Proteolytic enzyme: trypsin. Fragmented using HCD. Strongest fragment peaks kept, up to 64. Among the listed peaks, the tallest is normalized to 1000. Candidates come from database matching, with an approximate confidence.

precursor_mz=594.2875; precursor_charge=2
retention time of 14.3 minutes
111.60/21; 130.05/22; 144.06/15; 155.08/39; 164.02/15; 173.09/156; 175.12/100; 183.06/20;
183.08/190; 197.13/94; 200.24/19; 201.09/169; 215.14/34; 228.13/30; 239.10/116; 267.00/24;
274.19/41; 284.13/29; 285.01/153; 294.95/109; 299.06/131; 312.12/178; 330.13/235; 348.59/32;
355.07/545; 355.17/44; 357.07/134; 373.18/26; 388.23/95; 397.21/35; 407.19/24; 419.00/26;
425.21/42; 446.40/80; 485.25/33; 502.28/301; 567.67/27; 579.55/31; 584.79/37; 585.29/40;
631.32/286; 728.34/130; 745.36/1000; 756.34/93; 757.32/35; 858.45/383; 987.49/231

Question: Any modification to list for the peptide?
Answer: Yes, report deamidation on Q1.

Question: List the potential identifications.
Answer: {"Q[Deamidated]AEINENNVR": "99%"}

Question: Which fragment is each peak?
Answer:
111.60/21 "?"; 130.05/22 "?"; 144.06/15 "?"; 155.08/39 "?"; 164.02/15 "?"; 173.09/156 "a2"; 175.12/100 "y1"; 183.06/20 "?";
183.08/190 "b2-H2O"; 197.13/94 "?"; 200.24/19 "?"; 201.09/169 "b2"; 215.14/34 "?"; 228.13/30 "int. IN"; 239.10/116 "?"; 267.00/24 "?";
274.19/41 "y2"; 284.13/29 "?"; 285.01/153 "?"; 294.95/109 "?"; 299.06/131 "?"; 312.12/178 "b3-H2O"; 330.13/235 "b3"; 348.59/32 "?";
355.07/545 "?"; 355.17/44 "?"; 357.07/134 "?"; 373.18/26 "y6++"; 388.23/95 "y3"; 397.21/35 "?"; 407.19/24 "?"; 419.00/26 "?";
425.21/42 "b4-H2O"; 446.40/80 "?"; 485.25/33 "y4-NH3"; 502.28/301 "y4"; 567.67/27 "?"; 579.55/31 "?"; 584.79/37 "?"; 585.29/40 "prec-H2O++";
631.32/286 "y5"; 728.34/130 "y6-NH3"; 745.36/1000 "y6"; 756.34/93 "?"; 757.32/35 "?"; 858.45/383 "y7"; 987.49/231 "y8"

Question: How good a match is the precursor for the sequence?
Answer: Taking 594.2862 as the calculated m/z, the error equals +2.2 ppm.